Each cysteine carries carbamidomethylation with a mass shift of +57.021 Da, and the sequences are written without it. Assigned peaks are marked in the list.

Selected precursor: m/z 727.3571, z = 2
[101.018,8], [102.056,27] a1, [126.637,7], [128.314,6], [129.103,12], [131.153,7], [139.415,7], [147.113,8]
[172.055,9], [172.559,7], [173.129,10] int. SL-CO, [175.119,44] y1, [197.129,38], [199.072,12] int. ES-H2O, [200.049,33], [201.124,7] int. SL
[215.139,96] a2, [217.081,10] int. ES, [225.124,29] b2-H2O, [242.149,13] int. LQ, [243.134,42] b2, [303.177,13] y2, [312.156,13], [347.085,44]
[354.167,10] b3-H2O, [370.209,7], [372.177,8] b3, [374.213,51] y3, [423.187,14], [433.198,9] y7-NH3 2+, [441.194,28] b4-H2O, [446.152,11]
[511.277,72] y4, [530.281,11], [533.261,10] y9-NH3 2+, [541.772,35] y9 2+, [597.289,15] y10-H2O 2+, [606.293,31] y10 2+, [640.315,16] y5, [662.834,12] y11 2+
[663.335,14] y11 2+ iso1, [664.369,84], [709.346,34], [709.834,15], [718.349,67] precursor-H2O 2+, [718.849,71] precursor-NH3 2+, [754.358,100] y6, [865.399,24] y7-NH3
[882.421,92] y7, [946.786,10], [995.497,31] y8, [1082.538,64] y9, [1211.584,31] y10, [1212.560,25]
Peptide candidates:
  ELESLQNEHAQR, probability 99%
Modified residues: none
Elemental formula: C59H96N20O23
Calculated monoisotopic mass: 1452.6957 Da
Precursor mass error: +2.7 ppm
Intensity explained: 73%
Backbone bonds with an ion: 11 of 11
Organism: Homo sapiens
Stretches of unproven order: none

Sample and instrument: Biological source: Homo sapiens. Conditions of this sample: treatment: SP1 motif DNA; method: label-free. Digest: trypsin. Frag. method: HCD.